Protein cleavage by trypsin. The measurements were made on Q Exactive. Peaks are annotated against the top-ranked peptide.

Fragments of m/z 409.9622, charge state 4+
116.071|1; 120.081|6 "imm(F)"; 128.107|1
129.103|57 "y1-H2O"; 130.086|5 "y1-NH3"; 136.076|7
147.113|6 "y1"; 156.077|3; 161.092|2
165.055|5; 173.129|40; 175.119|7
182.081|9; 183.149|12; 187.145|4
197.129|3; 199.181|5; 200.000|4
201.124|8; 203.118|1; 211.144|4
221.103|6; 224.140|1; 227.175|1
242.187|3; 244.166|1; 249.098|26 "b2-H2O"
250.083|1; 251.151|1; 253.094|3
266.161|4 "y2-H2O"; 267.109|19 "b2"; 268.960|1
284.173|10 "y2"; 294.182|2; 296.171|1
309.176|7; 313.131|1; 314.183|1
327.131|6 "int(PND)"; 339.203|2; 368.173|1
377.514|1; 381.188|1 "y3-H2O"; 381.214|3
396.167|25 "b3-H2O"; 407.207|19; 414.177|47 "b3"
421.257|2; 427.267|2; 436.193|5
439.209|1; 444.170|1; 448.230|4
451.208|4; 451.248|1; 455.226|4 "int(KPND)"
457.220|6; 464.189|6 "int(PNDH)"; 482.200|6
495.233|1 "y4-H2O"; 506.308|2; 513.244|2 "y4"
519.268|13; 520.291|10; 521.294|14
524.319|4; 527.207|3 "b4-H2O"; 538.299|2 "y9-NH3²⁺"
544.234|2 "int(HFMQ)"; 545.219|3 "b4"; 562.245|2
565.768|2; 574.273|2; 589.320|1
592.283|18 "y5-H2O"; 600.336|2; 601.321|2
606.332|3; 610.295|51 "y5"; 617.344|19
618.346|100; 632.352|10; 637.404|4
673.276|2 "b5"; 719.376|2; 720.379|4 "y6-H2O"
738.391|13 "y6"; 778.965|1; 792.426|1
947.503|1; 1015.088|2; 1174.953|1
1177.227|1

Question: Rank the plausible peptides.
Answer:
* EHFMQLIKPNDHK - 99%

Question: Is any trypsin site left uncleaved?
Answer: None were missed.

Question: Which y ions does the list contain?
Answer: y1, y2, y4, y5 and y6.

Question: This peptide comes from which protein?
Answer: Fe-S cluster assembly protein SufB (sufB, A0A0B7GT40, Treponema phagedenis), residues 187 to 199.

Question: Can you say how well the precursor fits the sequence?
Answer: Theoretical m/z 409.9621; mass error +0.3 ppm.